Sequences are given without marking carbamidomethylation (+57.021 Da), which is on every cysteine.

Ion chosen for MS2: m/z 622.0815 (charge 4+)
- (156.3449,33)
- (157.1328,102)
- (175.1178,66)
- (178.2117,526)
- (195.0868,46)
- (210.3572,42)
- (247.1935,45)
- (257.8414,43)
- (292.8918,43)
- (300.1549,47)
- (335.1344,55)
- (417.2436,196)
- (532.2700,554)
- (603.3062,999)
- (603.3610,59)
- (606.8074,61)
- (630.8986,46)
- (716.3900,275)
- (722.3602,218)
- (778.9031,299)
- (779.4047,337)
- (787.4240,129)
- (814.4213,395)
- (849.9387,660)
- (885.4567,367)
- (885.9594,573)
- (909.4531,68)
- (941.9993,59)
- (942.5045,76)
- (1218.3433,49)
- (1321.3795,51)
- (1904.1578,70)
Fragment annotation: y1 +R 175.1178, y3 +IE 417.2436, y4 +D 532.2700, y5 +A 603.3062, y6 +L 716.3900, y7 +A 787.4240, b13^2+ 722.3602, b14^2+ +L 778.9031, b15^2+ +A 814.4213, b16^2+ +A 849.9387, b17^2+ +A 885.4567, b18^2+ +L 941.9993, internal LAD 300.1549, b14^2+ M+1 779.4047, b17^2+ M+1 885.9594, b18^2+ M+1 942.5045
Proposed peptide: KLAWETSAAERAELAAALADIER
Confidence: 0.90
Other contenders: none
Modified residues: none | Elemental formula: C108H177N31O36 | Intensity explained: 80% | Cleavages seen: 9 of 22 | From protein: Hexapeptide transferase family protein (MSMEI_1024, I7FB24) | Residues: 218-240 | Protein's organism: Mycolicibacterium smegmatis | Precursor neutral mass: 2484.297 Da

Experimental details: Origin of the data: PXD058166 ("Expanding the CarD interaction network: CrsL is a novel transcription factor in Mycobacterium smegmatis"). Sample origin: Mycolicibacterium smegmatis. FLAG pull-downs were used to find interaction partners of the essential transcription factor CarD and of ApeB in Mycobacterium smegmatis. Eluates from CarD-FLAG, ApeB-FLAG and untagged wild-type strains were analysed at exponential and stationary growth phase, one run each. Sample details: material: cells; genotype: CarD-FLAG; treatment: anhydrotetracycline induction; dose: 1 ng/mL anhydrotetracycline; time: stationary phase (24 h); medium: Middlebrook 7H9 with 0.2% glycerol and 0.05% Tween 80; extract: anti-FLAG immunoprecipitation eluate. Proteolytic enzyme: trypsin. Spectra were recorded on Orbitrap Fusion Lumos using HCD fragmentation.